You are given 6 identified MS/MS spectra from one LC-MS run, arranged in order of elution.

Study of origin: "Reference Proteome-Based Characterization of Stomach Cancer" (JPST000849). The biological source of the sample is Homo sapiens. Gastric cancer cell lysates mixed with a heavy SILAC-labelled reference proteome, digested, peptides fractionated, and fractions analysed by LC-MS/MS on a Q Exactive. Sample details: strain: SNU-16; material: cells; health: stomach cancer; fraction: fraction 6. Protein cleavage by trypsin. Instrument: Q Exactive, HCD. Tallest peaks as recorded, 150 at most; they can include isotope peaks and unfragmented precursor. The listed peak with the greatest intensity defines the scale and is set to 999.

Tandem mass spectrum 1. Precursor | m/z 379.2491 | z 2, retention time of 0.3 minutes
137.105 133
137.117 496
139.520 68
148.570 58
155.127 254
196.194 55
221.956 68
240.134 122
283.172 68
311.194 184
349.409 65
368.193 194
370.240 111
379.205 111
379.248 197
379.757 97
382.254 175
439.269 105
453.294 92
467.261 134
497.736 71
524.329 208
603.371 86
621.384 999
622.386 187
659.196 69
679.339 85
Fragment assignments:
* 621.384 = y7+
* 137.117 = y1-H2O+
* 155.127 = y1+
* 524.329 = y6+
* 379.248 = precursor++
* 368.193 = int(PAAAG)
* 622.386 = y7+ M+1
* 311.194 = y7++
* 382.254 = y4+
* 467.261 = int(PAAAGV)
* 240.134 = int(PAA)
* 370.240 = precursor-H2O++
* 453.294 = y5+
* 603.371 = b7+
Potential peptides:
  K[+8.0142]PAAAGVK[+8.0142] | 0.99
PTMs: a heavy SILAC label on K1 and a heavy SILAC label on K8 | Monoisotopic mass: 756.4829 Da | Bond coverage: 5 of 7 | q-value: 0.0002 | Source protein: Histone H1.5 (H1-5, P16401)

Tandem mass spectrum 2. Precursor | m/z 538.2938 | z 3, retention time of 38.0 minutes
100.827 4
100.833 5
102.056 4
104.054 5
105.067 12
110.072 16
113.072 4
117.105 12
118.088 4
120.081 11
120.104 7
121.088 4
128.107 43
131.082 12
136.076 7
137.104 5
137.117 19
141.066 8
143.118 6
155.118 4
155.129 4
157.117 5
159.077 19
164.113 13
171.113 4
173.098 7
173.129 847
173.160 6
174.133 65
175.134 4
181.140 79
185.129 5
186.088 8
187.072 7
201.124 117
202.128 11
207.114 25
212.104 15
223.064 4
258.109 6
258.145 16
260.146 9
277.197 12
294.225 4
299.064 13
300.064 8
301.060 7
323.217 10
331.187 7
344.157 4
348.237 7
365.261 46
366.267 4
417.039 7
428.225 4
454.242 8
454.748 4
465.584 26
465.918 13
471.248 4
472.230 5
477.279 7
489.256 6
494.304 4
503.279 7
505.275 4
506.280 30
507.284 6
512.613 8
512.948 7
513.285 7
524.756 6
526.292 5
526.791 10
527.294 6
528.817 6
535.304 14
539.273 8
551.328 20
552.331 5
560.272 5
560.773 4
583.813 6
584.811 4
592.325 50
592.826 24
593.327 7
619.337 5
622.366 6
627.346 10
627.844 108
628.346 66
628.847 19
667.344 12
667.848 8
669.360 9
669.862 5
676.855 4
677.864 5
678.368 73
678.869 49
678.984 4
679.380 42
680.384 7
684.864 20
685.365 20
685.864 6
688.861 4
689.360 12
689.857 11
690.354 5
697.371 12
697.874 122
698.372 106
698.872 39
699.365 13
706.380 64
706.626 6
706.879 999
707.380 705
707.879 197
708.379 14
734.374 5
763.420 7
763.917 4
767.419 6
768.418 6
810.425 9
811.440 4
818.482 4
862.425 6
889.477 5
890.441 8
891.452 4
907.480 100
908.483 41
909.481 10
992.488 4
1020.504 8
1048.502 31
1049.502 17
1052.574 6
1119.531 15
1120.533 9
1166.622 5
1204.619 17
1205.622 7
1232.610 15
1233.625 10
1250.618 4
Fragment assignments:
* 706.879 = y14++
* 173.129 = a2+
* 707.380 = y14++ M+1
* 707.879 = y14++ M+2
* 697.874 = y14-H2O++
* 201.124 = b2+
* 627.844 = y12++
* 698.372 = y14-H2O++ M+1
* 907.480 = y9+
* 181.140 = y1+
* 678.368 = y13++
* 628.346 = y12++ M+1
* 174.133 = a2+ M+1
* 592.325 = y11++
* 678.869 = y13++ M+1
* 365.261 = y3+
* 679.380 = y7+
* 908.483 = y9+ M+1
* 698.872 = y14-H2O++ M+2
* 592.826 = y11++ M+1
* 551.328 = y5+
* 628.847 = y12++ M+2
* 159.077 = int(GT)
* 258.145 = b3+
* 535.304 = y10++
* 708.379 = y14++ M+3
* 164.113 = y1-NH3+
* 131.082 = int(GT-CO)
* 277.197 = y2-NH3+
* 202.128 = b2+ M+1
* 909.481 = y9+ M+2
* 526.791 = y10-NH3++
* 810.425 = y8+
* 669.360 = y13-H2O++
* 141.066 = int(GT-H2O)
* 186.088 = int(AN)
* 454.242 = y9++
* 331.187 = y7-H2O++
* 680.384 = y7+ M+1
* 593.327 = y11++ M+2
* 477.279 = y4-NH3+
* 763.420 = y15++
* 348.237 = y3-NH3+
* 187.072 = int(GE)
* 527.294 = y10-NH3++ M+1
* 143.118 = int(IG-CO)
* 1052.574 = y10-NH3+
* 583.813 = y11-NH3++
* 622.366 = y6+
* 258.109 = int(AGE)
* 619.337 = y12-NH3++
* 552.331 = y5+ M+1
* 669.862 = y13-H2O++ M+1
* 185.129 = int(AL)
* 104.054 = immonium M
* 1166.622 = y11-NH3+
* 366.267 = y3+ M+1
* 175.134 = a2+ M+2
* 454.748 = y9++ M+1
* 763.917 = y15++ M+1
* 171.113 = int(IG)
* 294.225 = y2+
* 494.304 = y4+
* 102.056 = immonium E
* 344.157 = int(GTAN)
Potential peptides:
  SIGTANR[+6.0201]PMGAGEALR[+6.0201] | 0.99
PTMs: a heavy SILAC label on R7 and a heavy SILAC label on R16 | Monoisotopic mass: 1611.8554 Da | Bond coverage: 15 of 15 | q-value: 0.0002 | Source protein: Interleukin enhancer-binding factor 3 (ILF3, Q12906)

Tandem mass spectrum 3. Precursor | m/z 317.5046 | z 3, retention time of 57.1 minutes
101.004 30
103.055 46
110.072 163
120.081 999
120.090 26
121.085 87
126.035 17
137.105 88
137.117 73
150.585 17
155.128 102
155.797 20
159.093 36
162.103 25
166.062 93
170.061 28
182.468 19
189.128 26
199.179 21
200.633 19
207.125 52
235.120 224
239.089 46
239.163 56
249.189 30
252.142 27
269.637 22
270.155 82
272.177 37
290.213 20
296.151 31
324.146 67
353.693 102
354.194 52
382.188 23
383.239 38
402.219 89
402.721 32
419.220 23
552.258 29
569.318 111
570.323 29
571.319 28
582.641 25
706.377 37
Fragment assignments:
* 120.081 = immonium F
* 235.120 = int(PH)
* 110.072 = immonium H
* 569.318 = y4+
* 353.693 = y5++
* 155.128 = y1+
* 402.219 = y6++
* 121.085 = immonium F M+1
* 270.155 = y2+
* 137.117 = y1-H2O+
* 324.146 = int(HW)
* 207.125 = int(PH-CO)
* 354.194 = y5++ M+1
* 383.239 = y3+
* 706.377 = y5+
* 159.093 = immonium W
* 402.721 = y6++ M+1
* 296.151 = int(HW-CO)
* 552.258 = int(HWLD)
* 570.323 = y4+ M+1
* 252.142 = y2-H2O+
* 382.188 = b3+
Potential peptides:
  FPHWLDK[+8.0142] | 0.99
PTMs: a heavy SILAC label on K7 | Monoisotopic mass: 949.4901 Da | Bond coverage: 6 of 6 | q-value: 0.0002

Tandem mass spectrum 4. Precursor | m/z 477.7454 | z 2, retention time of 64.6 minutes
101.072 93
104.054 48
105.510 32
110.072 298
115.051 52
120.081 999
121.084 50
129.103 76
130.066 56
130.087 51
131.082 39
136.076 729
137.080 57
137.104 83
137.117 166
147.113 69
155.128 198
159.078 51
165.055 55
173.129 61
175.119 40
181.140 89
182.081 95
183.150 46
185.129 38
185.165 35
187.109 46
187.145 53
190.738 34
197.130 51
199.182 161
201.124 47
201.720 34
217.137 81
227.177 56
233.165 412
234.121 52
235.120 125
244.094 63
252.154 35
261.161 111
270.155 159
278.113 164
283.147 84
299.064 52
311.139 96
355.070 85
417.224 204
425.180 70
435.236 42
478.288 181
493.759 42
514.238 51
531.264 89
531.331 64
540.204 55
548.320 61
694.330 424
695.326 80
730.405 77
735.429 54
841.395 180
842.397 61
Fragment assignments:
* 120.081 = immonium F
* 136.076 = immonium Y
* 694.330 = y5+
* 233.165 = a2+
* 417.224 = y3+
* 155.128 = y1+
* 841.395 = y6+
* 137.117 = y1-H2O+
* 278.113 = int(YN)
* 270.155 = y2+
* 261.161 = b2+
* 311.139 = int(FY)
* 531.264 = y4+
* 283.147 = int(FY-CO)
* 842.397 = y6+ M+1
* 137.080 = immonium Y M+1
* 514.238 = y4-NH3+
* 121.084 = immonium F M+1
Potential peptides:
  LFYNFDK[+8.0142] | 0.99
PTMs: a heavy SILAC label on K7 | Monoisotopic mass: 953.4738 Da | Bond coverage: 6 of 6 | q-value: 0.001 | Source protein: DNA mismatch repair protein Msh6 (MSH6, P52701)

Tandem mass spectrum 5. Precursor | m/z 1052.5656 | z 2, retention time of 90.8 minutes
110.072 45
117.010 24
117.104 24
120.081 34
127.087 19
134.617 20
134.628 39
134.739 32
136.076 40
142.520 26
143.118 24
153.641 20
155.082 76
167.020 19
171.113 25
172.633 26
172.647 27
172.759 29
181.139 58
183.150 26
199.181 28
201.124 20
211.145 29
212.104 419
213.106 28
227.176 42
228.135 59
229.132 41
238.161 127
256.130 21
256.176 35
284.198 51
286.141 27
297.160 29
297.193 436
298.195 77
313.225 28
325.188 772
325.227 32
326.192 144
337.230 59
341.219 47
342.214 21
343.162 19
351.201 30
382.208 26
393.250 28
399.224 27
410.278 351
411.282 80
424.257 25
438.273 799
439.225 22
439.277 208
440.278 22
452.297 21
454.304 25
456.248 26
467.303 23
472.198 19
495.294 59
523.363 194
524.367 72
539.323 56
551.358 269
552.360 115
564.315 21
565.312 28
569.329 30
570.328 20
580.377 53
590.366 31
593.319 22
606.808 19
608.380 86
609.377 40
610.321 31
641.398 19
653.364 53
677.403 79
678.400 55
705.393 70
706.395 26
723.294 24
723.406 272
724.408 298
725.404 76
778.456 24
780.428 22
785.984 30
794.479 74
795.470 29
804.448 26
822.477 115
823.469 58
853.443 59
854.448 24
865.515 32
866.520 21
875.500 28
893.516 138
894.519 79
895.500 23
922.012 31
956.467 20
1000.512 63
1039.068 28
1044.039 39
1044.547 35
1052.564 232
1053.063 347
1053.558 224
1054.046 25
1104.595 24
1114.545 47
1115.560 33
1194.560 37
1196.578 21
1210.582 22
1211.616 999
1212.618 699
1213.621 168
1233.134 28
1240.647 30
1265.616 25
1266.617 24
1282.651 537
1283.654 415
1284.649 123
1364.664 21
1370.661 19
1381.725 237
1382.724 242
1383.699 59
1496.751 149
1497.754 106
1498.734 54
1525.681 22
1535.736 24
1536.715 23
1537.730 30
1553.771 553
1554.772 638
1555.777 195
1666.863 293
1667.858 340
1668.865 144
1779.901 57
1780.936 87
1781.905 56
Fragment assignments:
* 1211.616 = y11+
* 438.273 = b5+
* 325.188 = b4+
* 1212.618 = y11+ M+1
* 1554.772 = y15+ M+1
* 1553.771 = y15+
* 1282.651 = y12+
* 297.193 = a4+
* 212.104 = b3+
* 1283.654 = y12+ M+1
* 410.278 = a5+
* 1053.063 = precursor++ M+1
* 1667.858 = b17+ M+1
* 724.408 = y7+
* 1666.863 = b17+
* 723.406 = b8+
* 551.358 = b6+
* 1382.724 = y13+ M+1
* 1381.725 = y13+
* 1052.564 = precursor++
* 1053.558 = precursor++ M+2
* 439.277 = b5+ M+1
* 1555.777 = y15+ M+2
* 523.363 = a6+
* 1213.621 = y11+ M+2
* 1496.751 = y14+
* 1668.865 = b17+ M+2
* 326.192 = b4+ M+1
* 893.516 = b10+
* 238.161 = y2+
* 1284.649 = y12+ M+2
* 552.360 = b6+ M+1
* 822.477 = b9+
* 1497.754 = y14+ M+1
* 608.380 = b7+
* 411.282 = a5+ M+1
* 894.519 = b10+ M+1
* 298.195 = a4+ M+1
* 155.082 = b2+
* 794.479 = a9+
* 524.367 = a6+ M+1
* 705.393 = b8-H2O+
* 1000.512 = y9+
* 337.230 = y3+
* 228.135 = int(GGL)
* 853.443 = y8+
* 181.139 = y1+
* 539.323 = y5+
* 653.364 = y6+
* 284.198 = int(GLL)
* 341.219 = int(GGLL)
* 227.176 = int(LL)
* 1044.039 = precursor-NH3++
* 1044.547 = precursor-NH3++ M+1
* 120.081 = immonium F
* 865.515 = a10+
* 590.366 = b7-H2O+
* 199.181 = int(LL-CO)
* 213.106 = b3+ M+1
* 875.500 = b10-H2O+
* 399.224 = int(LLGD)
* 286.141 = int(LGD)
* 706.395 = b8-H2O+ M+1
* 382.208 = int(VAPN)
* 1265.616 = y12-NH3+
* 171.113 = int(GL)
* 1104.595 = b12+
* 143.118 = int(GL-CO)
* 1266.617 = y12-NH3+ M+1
* 854.448 = y8+ M+1
* 440.278 = b5+ M+2
* 866.520 = a10+ M+1
* 201.124 = int(TV)
* 343.162 = int(GDVA)
* 127.087 = a2+
Potential peptides:
  PGGLLLGDVAPNFEANTTVGR[+6.0201] | 0.99
PTMs: a heavy SILAC label on R21 | Monoisotopic mass: 2103.1056 Da | Bond coverage: 18 of 20 | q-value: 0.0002 | Source protein: Peroxiredoxin-6 (PRDX6, P30041)

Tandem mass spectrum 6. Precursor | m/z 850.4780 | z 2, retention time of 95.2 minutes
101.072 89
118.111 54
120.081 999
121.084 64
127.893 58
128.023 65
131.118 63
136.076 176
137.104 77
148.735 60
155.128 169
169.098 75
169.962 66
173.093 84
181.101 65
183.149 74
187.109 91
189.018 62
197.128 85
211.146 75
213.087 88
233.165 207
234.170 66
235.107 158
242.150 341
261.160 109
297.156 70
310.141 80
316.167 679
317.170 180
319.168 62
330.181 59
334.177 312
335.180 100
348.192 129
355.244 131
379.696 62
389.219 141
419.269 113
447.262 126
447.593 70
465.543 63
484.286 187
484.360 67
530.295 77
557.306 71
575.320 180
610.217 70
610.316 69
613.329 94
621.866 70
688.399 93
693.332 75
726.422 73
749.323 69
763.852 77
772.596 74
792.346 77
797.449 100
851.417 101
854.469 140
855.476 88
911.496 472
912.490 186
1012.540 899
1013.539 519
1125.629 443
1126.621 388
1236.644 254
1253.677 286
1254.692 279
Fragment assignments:
* 120.081 = immonium F
* 1012.540 = y10+
* 316.167 = b3-H2O+
* 1013.539 = y10+ M+1
* 911.496 = y9+
* 1125.629 = y11+
* 242.150 = int(LQ)
* 334.177 = b3+
* 1253.677 = y12+
* 1236.644 = y12-NH3+
* 233.165 = int(FL-CO)
* 484.286 = y4+
* 317.170 = b3-H2O+ M+1
* 575.320 = b5+
* 155.128 = y1+
* 235.107 = int(SF)
* 389.219 = int(FLQ)
* 854.469 = y8+
* 355.244 = y3+
* 348.192 = int(SFL)
* 447.262 = b4+
* 419.269 = a4+
* 261.160 = int(FL)
* 797.449 = y7+
* 335.180 = b3+ M+1
* 613.329 = y5+
* 688.399 = b6+
* 187.109 = b2+
* 101.072 = immonium Q
* 855.476 = y8+ M+1
* 169.098 = b2-H2O+
* 726.422 = y6+
* 557.306 = b5-H2O+
* 234.170 = int(FL-CO) M+1
* 121.084 = immonium F M+1
* 330.181 = int(SFL-H2O)
Potential peptides:
  VSFLQITGGALEESLK[+8.0142] | 0.99
PTMs: a heavy SILAC label on K16 | Monoisotopic mass: 1698.9284 Da | Bond coverage: 13 of 15 | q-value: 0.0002 | Source protein: Transmembrane protein 135 (TMEM135, Q86UB9)